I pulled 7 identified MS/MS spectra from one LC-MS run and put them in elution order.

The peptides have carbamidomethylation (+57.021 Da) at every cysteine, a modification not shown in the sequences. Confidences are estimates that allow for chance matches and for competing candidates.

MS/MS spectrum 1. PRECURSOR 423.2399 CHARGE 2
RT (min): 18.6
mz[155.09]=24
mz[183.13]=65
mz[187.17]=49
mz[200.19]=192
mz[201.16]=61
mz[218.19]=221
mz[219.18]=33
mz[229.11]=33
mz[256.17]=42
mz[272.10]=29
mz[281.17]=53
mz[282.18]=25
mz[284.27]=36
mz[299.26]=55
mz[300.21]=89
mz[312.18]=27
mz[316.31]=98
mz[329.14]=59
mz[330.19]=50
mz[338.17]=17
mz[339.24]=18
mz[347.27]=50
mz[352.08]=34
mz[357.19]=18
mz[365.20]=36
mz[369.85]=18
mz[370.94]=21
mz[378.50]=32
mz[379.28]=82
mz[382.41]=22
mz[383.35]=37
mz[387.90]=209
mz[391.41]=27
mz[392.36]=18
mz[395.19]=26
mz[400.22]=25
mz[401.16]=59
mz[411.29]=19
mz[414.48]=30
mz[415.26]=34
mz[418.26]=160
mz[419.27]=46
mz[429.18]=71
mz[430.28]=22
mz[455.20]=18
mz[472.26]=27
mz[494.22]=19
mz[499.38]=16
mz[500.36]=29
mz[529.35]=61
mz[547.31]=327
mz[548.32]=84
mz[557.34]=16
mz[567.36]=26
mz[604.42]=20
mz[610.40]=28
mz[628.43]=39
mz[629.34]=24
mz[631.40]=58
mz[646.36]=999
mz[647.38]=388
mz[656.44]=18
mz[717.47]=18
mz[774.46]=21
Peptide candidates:
1. AKVEAEAK (0.99)
Mods: none
Monoisotopic mass: 844.4654 Da
Error: -0.2 ppm
Intensity explained: 64%
Neutral mass: 844.465 Da
Peak labels: 646.36: y6, 647.38: y6 isotope, 547.31: y5, 218.19: y2, 387.90: y7(2+), 200.19: b2, 418.26: y4, 548.32: y5 isotope, 183.13: b2-NH3, 529.35: y5-H2O, 299.26: b3, 281.17: b3-H2O, 347.27: y3, 419.27: y4 isotope, 610.40: b6-H2O, 774.46: y7

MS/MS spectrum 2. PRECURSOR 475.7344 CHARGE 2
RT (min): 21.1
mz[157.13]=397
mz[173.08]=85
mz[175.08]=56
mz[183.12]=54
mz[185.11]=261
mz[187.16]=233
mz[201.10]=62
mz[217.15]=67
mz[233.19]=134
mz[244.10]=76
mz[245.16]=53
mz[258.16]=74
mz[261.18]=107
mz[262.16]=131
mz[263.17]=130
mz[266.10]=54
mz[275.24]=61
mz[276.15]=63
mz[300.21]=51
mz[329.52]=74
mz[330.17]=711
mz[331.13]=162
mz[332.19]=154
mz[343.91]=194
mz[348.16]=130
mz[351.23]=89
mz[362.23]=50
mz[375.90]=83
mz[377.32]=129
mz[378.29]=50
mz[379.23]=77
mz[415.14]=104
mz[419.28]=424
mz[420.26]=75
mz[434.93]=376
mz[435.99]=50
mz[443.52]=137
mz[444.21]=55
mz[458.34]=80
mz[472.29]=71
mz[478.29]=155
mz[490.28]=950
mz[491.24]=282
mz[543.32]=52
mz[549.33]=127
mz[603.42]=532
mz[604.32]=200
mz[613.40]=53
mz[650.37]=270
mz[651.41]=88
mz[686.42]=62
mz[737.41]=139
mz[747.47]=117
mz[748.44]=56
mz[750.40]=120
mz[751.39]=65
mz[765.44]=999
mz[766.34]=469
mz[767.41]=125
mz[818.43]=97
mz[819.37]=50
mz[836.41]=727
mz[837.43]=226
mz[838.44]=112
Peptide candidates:
1. EAM(+15.99)IASGGAK (0.99)
Mods: oxidation on M3
Monoisotopic mass: 949.4539 Da
Error: +0.4 ppm
Intensity explained: 36%
Neutral mass: 949.454 Da
Peak labels: 490.28: y6, 330.17: b3-H2O, 603.42: y7, 419.28: y5, 491.24: y6 isotope, 604.32: y7 isotope, 332.19: y4, 348.16: b3, 750.40: y8, 173.08: a2, 375.90: y8(2+), 420.26: y5 isotope, 258.16: y3-NH3, 472.29: y6-H2O, 751.39: y8 isotope, 201.10: b2, 275.24: y3, 444.21: b4-NH3, 183.12: b2-H2O

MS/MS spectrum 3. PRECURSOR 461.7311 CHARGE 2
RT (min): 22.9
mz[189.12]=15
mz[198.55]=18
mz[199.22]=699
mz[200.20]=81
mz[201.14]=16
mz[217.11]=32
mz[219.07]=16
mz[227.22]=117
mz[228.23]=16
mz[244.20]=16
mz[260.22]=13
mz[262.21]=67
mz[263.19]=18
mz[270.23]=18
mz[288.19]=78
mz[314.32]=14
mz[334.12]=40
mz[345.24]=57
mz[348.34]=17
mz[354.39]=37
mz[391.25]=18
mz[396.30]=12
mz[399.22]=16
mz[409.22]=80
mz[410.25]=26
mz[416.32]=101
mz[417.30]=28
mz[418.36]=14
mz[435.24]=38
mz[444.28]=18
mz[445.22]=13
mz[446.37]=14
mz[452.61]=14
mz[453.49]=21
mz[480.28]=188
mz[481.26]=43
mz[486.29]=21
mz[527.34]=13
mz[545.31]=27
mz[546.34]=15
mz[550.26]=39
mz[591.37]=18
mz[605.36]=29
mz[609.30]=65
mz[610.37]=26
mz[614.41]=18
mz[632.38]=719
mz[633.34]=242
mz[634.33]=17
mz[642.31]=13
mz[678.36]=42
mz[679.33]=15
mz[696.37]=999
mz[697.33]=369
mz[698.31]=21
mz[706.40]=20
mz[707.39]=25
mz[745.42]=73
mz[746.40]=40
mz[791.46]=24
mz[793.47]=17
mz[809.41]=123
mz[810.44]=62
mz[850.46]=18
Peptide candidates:
1. LISEAM(+15.99)DK (0.99)
Mods: oxidation on M6
Monoisotopic mass: 921.4477 Da
Error: -0.1 ppm
Intensity explained: 57%
Neutral mass: 921.448 Da
Peak labels: 696.37: y6, 199.22: a2, 697.33: y6 isotope, 480.28: y4, 809.41: y7, 227.22: b2, 409.22: y3, 262.21: y2, 609.30: y5, 810.44: y7 isotope, 481.26: y4 isotope, 678.36: y6-H2O, 610.37: y5 isotope, 410.25: y3 isotope, 791.46: y7-H2O, 486.29: a5

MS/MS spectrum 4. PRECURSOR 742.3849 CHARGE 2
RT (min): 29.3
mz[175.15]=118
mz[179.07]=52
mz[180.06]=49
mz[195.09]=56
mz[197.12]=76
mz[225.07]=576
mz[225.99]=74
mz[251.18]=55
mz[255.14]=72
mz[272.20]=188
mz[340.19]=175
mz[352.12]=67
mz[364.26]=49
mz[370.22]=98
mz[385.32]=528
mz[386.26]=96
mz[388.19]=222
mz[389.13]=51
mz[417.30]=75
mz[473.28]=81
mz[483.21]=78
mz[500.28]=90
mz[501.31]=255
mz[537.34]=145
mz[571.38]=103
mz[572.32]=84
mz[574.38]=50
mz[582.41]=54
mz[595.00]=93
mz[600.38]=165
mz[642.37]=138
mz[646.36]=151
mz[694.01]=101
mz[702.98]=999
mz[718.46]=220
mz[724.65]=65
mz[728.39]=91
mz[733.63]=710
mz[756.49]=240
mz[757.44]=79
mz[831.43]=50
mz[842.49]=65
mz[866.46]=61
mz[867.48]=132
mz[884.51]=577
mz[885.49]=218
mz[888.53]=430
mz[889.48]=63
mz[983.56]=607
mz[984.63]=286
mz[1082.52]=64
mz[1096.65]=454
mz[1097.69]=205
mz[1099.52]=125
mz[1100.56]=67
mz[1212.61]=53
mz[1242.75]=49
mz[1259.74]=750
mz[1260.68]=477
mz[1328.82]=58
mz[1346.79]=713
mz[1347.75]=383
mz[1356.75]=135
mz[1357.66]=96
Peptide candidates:
1. HSYLVQNAADIPR (0.99)
Mods: none
Monoisotopic mass: 1482.7579 Da
Error: -1.8 ppm
Intensity explained: 71%
Neutral mass: 1482.755 Da
Peak labels: 1259.74: y11, 1346.79: y12, 733.63: precursor-H2O(2+), 983.56: y9, 884.51: y8, 225.07: b2, 385.32: y3, 1260.68: y11 isotope, 1096.65: y10, 1347.75: y12 isotope, 501.31: b4, 756.49: y7, 388.19: b3, 885.49: y8 isotope, 1097.69: y10 isotope, 272.20: y2, 600.38: b5, 642.37: y6, 867.48: y8-NH3, 1099.52: b10, 175.15: y1, 571.38: y5, 370.22: b3-H2O, 386.26: y3 isotope, 728.39: b6, 500.28: y4, 473.28: a4, 757.44: y7 isotope, 197.12: a2, 255.14: y2-NH3, 1100.56: b10 isotope, 842.49: b7, 1082.52: b10-NH3, 866.46: y8-H2O, 1328.82: y12-H2O, 582.41: b5-H2O, 1212.61: b11, 389.13: b3 isotope, 1242.75: y11-NH3

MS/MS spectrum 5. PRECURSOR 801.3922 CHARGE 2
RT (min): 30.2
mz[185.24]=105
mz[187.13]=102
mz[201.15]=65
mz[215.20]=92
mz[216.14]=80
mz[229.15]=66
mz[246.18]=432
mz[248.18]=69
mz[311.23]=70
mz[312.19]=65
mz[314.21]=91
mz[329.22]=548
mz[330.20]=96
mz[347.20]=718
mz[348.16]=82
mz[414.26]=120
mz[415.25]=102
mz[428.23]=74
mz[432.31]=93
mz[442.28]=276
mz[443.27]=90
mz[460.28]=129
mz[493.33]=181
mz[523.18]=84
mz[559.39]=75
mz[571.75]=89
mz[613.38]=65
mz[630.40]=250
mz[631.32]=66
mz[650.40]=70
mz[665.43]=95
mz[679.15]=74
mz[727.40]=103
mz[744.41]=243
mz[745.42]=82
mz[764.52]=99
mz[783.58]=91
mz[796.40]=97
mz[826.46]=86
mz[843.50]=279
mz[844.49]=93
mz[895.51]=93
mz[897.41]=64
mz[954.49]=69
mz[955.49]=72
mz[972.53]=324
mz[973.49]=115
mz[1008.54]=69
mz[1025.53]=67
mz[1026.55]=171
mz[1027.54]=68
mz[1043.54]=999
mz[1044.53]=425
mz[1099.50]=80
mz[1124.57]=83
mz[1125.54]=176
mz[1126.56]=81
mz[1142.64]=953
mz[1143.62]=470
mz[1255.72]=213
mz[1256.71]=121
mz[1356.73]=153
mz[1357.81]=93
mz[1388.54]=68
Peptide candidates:
1. MNTIVAEVNHNMTK (0.99)
Mods: none
Monoisotopic mass: 1600.7701 Da
Error: -0.2 ppm
Intensity explained: 77%
Neutral mass: 1600.770 Da
Peak labels: 1043.54: y9, 1142.64: y10, 347.20: b3, 329.22: b3-H2O, 1143.62: y10 isotope, 246.18: b2, 1044.53: y9 isotope, 972.53: y8, 843.50: y7, 442.28: b4-H2O, 630.40: y5 or b6, 744.41: y6, 1255.72: y11, 493.33: y4, 1125.54: y10-NH3, 1026.55: y9-NH3, 1356.73: y12, 460.28: b4, 1256.71: y11 isotope, 973.49: y8 isotope, 727.40: y6-NH3, 844.49: y7 isotope, 1357.81: y12 isotope, 432.31: a4, 826.46: y7-NH3, 1124.57: y10-H2O, 745.42: y6 isotope, 1126.56: y10-NH3 isotope, 559.39: b5, 679.15: y12(2+), 248.18: y2, 1027.54: y9-NH3 isotope, 1025.53: y9-H2O, 229.15: b2-NH3

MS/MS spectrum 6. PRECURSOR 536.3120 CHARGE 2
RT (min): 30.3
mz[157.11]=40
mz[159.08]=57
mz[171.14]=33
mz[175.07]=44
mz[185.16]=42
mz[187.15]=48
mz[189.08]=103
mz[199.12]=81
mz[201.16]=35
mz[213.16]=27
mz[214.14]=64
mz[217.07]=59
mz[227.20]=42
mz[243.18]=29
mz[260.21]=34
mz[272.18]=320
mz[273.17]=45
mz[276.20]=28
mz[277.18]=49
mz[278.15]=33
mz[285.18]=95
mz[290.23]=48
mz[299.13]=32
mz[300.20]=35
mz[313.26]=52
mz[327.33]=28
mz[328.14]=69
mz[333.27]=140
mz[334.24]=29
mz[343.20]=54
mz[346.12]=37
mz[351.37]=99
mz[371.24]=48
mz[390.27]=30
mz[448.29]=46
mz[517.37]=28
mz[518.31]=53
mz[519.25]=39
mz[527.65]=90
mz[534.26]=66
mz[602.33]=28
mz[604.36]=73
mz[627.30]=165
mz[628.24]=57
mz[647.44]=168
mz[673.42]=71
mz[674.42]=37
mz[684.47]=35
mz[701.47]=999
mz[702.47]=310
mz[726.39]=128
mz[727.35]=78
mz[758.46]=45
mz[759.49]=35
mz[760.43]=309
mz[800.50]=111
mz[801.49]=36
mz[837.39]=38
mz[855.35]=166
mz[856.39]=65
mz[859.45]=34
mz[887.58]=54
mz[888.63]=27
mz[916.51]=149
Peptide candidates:
1. TGLVPSQITR (0.99)
Mods: none
Monoisotopic mass: 1070.6084 Da
Error: +1.0 ppm
Intensity explained: 42%
Neutral mass: 1070.609 Da
Peak labels: 701.47: y6, 272.18: b3, 702.47: y6 isotope, 800.50: y7, 351.37: y6(2+), 527.65: precursor-H2O(2+), 604.36: y5, 159.08: b2, 343.20: a4, 175.07: y1, 157.11: y1-H2O, 801.49: y7 isotope, 684.47: y6-NH3, 517.37: y4, 276.20: y2

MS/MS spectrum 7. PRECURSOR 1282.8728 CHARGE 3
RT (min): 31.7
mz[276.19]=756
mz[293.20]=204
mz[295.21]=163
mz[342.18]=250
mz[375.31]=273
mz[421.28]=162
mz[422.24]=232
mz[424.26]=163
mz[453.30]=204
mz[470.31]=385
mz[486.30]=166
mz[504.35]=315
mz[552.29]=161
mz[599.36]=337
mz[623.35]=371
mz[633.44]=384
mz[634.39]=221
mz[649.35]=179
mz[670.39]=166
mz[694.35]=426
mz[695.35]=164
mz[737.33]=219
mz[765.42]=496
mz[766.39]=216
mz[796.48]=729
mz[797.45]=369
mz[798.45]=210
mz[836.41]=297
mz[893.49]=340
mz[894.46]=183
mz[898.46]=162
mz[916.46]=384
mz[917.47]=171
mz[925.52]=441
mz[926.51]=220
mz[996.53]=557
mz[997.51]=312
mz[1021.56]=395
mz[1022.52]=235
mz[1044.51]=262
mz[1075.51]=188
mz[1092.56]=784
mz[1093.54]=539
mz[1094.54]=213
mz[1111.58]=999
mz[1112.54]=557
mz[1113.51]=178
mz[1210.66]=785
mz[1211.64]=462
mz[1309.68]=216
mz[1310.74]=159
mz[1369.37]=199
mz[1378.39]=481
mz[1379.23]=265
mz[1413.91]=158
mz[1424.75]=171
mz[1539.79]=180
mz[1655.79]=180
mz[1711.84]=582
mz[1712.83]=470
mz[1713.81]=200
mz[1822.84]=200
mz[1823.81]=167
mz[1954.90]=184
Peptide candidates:
1. MYEQAAAQQAPDEQETTDQGDDDVVDAEYEEVKE (0.99)
Mods: none
Monoisotopic mass: 3845.5858 Da
Error: +2.8 ppm
Intensity explained: 75%
Neutral mass: 3845.597 Da
Peak labels: 1111.58: y9, 1210.66: y10, 1092.56: b10, 276.19: y2, 796.48: y6, 1711.84: y15, 996.53: y8, 1112.54: y9 isotope, 1093.54: b10 isotope, 765.42: b7, 1378.39: y24(2+), 1712.83: y15 isotope, 1211.64: y10 isotope, 925.52: y7, 694.35: b6, 1021.56: b9, 633.44: y5, 623.35: b5, 797.45: y6 isotope, 893.49: b8, 504.35: y4, 997.51: y8 isotope, 375.31: y3, 1022.52: b9 isotope, 926.51: y7 isotope, 737.33: a7, 1309.68: y11, 766.39: b7 isotope, 1822.84: y16-NH3, 1075.51: b10-NH3, 1954.90: y17, 894.46: b8 isotope, 1539.79: y13, 1424.75: y12, 1823.81: y16-NH3 isotope, 486.30: y4-H2O, 695.35: b6 isotope, 295.21: b2, 424.26: b3, 552.29: b4, 1310.74: y11 isotope, 1413.91: y25(2+)

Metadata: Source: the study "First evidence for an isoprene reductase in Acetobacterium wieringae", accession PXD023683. An anaerobic enrichment culture dominated by Acetobacterium wieringae (with a minor Comamonas sp.) was grown on H2/bicarbonate with or without isoprene to find proteins involved in isoprene reduction to methylbutene. Label-free comparative metaproteomics of replicate cultures from both conditions was combined with metagenome-assembled genomes. Experimental condition: organism: enrichment culture (Acetobacterium wieringae and Comamonas sp.); material: cells; medium: H2/bicarbonate minimal medium; treatment: isoprene; time: 10 days. Digestion was done with trypsin. Acquisition details: instrument Orbitrap Fusion Lumos, fragmentation HCD. Expect fragment mass errors of up to 0.5 m/z.